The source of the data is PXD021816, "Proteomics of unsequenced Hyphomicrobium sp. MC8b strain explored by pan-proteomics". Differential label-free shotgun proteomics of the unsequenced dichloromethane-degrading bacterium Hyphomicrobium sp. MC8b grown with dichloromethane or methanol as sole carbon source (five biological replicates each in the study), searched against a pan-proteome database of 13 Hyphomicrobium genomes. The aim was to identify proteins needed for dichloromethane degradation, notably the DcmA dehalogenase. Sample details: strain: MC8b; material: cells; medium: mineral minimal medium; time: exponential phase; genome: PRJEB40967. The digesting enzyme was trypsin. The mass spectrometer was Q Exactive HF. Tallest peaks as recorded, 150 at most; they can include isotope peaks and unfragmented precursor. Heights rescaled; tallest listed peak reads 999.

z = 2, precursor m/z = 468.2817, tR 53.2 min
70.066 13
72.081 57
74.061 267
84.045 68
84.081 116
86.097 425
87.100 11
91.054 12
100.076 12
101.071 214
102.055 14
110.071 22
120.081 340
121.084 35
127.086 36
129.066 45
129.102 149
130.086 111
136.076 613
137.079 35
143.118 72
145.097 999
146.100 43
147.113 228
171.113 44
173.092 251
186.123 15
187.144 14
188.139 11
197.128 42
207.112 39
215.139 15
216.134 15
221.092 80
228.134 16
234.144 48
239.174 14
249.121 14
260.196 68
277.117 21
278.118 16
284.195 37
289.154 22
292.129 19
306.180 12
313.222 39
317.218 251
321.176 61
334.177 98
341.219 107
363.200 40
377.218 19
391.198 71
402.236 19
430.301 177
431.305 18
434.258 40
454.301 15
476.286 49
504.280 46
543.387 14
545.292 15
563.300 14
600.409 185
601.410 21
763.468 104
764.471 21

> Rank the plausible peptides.
TAYGIIGIK - 0.99

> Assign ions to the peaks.
* 74.061 = a1
* 84.081 = Imm-K-NH3
* 86.097 = Imm-L/I
* 87.100 = Imm-L/I iso1
* 129.102 = y1-H2O
* 130.086 = y1-NH3
* 136.076 = Imm-Y
* 137.079 = Imm-Y iso1
* 143.118 = internal-GI-CO
* 145.097 = a2
* 146.100 = a2 iso1
* 147.113 = y1
* 171.113 = internal-GI
* 173.092 = b2
* 221.092 = internal-YG
* 260.196 = y2
* 284.195 = internal-GII
* 292.129 = internal-AYG
* 317.218 = y3
* 334.177 = internal-YGI
* 341.219 = internal-GIIG
* 430.301 = y4
* 431.305 = y4 iso1
* 543.387 = y5
* 600.409 = y6
* 601.410 = y6 iso1
* 763.468 = y7
* 764.471 = y7 iso1

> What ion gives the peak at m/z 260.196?
The ion observed at m/z 260.196 is y2. It represents the last 2 residues (IK), charge 1+.

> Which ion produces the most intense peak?
The signal at m/z 145.097 is annotated a2: the first 2 residues (TA), charge 1+, minus CO.

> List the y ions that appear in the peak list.
y1, y2, y3, y4, y5, y6 and y7.